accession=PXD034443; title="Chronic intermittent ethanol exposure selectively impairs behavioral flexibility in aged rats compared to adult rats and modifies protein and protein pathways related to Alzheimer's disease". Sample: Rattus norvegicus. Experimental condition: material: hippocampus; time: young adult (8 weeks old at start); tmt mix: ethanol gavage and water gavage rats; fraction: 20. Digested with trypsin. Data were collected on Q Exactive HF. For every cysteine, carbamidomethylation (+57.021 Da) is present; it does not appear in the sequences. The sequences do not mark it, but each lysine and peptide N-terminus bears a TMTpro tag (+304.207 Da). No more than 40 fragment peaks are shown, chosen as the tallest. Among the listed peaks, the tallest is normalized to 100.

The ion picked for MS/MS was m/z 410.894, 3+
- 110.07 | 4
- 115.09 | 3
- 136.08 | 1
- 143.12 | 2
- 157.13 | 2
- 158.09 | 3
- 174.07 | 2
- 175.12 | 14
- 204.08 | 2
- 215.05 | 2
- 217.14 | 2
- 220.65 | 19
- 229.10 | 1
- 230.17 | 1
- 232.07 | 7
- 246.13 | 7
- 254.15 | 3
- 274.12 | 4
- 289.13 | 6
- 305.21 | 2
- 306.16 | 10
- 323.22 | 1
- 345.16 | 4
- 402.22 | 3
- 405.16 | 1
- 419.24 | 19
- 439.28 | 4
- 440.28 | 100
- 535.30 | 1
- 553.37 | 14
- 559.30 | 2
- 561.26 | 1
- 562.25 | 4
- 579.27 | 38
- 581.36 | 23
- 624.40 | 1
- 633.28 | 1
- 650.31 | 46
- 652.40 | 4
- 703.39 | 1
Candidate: YLACLMR (confidence 99%)
Modified residues: only the fixed ones
Molecular formula: C48[13C]7H92N12[15N]2O13S2
Theoretical neutral mass: 1229.6585 Da
Matched intensity: 86%
Backbone bonds with an ion: 5 of 6
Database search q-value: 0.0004
Precursor neutral mass: 1229.660 Da
Residues whose order the peaks leave open: Y1-L2
Fragment ions: imm Y = 136.08, y1-NH3 = 158.09, y1 = 175.12, internal AC-CO = 204.08, internal AC = 232.07, internal CL-CO = 246.13, internal CL = 274.12, y2-NH3 = 289.13, cleaved tag = 305.21, y2 = 306.16, internal LAC = 345.16, y3-NH3 = 402.22, internal CLM = 405.16, y3 = 419.24, a1 = 440.28, a2 = 553.37, y4-H2O = 561.26, y4-NH3 = 562.25, y4 = 579.27, b2 = 581.36, a3 = 624.40, y5-NH3 = 633.28, y5 = 650.31, b3 = 652.40